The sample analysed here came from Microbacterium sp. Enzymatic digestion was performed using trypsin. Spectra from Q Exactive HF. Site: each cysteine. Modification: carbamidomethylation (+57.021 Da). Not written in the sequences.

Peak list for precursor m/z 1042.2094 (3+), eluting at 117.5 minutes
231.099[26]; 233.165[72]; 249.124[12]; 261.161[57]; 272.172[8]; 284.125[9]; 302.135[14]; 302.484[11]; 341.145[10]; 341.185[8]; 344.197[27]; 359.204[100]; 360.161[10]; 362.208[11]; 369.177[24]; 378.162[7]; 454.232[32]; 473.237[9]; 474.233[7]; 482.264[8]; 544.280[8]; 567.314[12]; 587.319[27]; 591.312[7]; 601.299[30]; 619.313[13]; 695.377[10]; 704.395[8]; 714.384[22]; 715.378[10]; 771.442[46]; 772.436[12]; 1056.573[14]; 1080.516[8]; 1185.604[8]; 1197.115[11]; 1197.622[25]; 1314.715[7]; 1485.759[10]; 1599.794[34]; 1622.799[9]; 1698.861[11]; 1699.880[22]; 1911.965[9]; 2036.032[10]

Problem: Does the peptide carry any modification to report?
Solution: The answer is no.

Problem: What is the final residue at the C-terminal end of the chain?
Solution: Arginine [R].

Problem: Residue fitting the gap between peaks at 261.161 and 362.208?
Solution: The peaks are 101.047 apart, matching threonine (T) with residue mass 101.048.

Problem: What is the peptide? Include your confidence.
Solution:
1. LFTEAGLPDGVLNVVNGDKEAVDAILDSPR | 0.99

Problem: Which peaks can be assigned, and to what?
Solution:
- int(TE), 231.099
- a2, 233.165
- int(FT), 249.124
- b2, 261.161
- y2, 272.172
- int(TEA-H2O), 284.125
- int(TEA), 302.135
- b3-H2O, 344.197
- y3, 359.204
- b3, 362.208
- int(PDGV), 369.177
- b4-H2O, 473.237
- y4, 474.233
- int(PDGVL), 482.264
- b5-H2O, 544.280
- y5, 587.319
- a6, 591.312
- b6-H2O, 601.299
- b6, 619.313
- b7-H2O, 714.384
- y7, 771.442
- y10, 1056.573
- y11, 1185.604
- y23²⁺, 1197.115
- y23²⁺+i, 1197.622
- y14, 1485.759
- y15, 1599.794
- y16, 1698.861
- y18, 1911.965

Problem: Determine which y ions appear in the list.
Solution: y2, y3, y4, y5, y7, y10, y11, y14, y15, y16, y18 and y23.

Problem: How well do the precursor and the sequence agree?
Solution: The theoretical m/z is 1042.2102, which gives an error of -0.8 ppm.